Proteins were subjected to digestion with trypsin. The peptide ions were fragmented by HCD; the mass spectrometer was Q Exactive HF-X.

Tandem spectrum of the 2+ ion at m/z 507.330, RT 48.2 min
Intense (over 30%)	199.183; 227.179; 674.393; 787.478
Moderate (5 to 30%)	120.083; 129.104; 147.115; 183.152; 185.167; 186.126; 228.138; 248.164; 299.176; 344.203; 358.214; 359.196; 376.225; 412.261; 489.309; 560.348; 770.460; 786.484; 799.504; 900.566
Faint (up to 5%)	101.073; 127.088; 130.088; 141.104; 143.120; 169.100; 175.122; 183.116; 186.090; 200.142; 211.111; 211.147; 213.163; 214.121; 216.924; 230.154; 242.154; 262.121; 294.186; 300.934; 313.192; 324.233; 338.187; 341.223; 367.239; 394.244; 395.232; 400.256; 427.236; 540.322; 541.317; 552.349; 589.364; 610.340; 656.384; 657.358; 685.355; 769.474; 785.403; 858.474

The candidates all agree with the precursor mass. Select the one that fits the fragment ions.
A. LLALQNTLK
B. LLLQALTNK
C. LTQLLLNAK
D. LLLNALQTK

D: LLLNALQTK. The number of matched b and y ions is 5 for A, 6 for B, 4 for C and 10 for D.

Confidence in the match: 99%
Assigned peaks:
m/z 199.183: a2
m/z 787.478: y7
m/z 227.179: b2
m/z 674.393: y6
m/z 560.348: y5
m/z 248.164: y2
m/z 299.176: int LNA
m/z 900.566: y8
m/z 489.309: y4
m/z 376.225: y3
m/z 129.104: y1-H2O
m/z 147.115: y1
m/z 228.138: int LN
m/z 359.196: y3-NH3
m/z 412.261: int LLNA
m/z 358.214: y3-H2O
m/z 769.474: y7-H2O
m/z 130.088: y1-NH3
m/z 200.142: int LN-CO
m/z 186.090: int NA
m/z 230.154: y2-H2O
m/z 394.244: y7 2+
m/z 341.223: int LLN
m/z 427.236: int NALQ
m/z 101.073: Q immonium
m/z 656.384: y6-H2O
m/z 242.154: int LQ
m/z 313.192: int ALQ